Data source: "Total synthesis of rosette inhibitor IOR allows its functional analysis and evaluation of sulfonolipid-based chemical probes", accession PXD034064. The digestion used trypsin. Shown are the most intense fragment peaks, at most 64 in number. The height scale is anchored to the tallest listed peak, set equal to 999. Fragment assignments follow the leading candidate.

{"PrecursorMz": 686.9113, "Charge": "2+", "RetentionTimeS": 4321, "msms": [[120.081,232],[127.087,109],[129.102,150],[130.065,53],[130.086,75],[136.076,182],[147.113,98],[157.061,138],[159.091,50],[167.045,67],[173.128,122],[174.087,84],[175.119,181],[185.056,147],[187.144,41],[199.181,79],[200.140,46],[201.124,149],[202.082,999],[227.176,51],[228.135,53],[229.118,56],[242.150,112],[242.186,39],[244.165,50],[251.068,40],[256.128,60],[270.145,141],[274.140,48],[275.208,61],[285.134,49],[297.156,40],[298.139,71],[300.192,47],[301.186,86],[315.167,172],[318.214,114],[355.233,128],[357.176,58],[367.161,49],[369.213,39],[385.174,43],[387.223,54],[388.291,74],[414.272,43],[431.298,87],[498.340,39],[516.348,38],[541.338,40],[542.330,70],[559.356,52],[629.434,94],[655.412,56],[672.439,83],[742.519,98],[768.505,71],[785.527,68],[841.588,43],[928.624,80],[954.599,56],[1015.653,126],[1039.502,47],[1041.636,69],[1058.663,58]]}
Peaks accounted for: none
Assignment: no peptide assigned
Neutral mass: 1371.808 Da